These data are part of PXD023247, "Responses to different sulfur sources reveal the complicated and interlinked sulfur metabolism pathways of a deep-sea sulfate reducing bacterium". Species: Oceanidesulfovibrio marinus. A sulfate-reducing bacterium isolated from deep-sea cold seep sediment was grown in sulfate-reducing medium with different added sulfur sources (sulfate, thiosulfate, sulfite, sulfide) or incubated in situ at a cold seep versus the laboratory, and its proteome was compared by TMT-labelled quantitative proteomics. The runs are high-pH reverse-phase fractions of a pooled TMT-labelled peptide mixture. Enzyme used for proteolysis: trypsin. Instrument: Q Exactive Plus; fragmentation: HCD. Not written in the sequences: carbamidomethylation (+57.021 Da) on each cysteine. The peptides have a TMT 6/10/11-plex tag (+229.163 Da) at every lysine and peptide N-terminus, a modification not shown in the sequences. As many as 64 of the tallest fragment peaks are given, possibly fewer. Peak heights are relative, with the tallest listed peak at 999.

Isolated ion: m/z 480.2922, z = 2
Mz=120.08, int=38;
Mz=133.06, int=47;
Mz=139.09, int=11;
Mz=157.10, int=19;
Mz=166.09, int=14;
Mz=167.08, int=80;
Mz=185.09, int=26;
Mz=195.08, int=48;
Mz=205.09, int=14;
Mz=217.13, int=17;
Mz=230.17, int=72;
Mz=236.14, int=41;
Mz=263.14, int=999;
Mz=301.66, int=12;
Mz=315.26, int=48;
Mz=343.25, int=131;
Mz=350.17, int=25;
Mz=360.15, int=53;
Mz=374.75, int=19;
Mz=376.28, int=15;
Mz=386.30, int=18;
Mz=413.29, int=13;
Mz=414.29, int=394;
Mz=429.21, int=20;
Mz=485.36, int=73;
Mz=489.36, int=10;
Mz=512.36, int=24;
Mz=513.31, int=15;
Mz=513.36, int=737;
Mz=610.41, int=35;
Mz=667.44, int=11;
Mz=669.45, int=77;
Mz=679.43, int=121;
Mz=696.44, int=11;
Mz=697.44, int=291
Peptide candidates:
1. IAVPSPF [99%]
Calculated monoisotopic mass: 958.5691 Da
Mass error: +0.8 ppm
Backbone bonds with an ion: 6 of 6
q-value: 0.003
Observed mass: 958.570 Da
Stretches of unproven order: none
Assigned peaks: y1+ = 166.09 | y2+ = 263.14 | y3+ = 350.17 | b1+ = 343.25 | b2+ = 414.29 | b3+ = 513.36 | b4+ = 610.41 | b5+ = 697.44 | y4-H2O+ = 429.21 | b5-H2O+ = 679.43 | a1+ = 315.26 | a2+ = 386.30 | a3+ = 485.36 | a5+ = 669.45 | internal-PS-CO = 157.10 | internal-PS-H2O = 167.08 | internal-PS = 185.09 | immonium F = 120.08 | tag ion = 230.17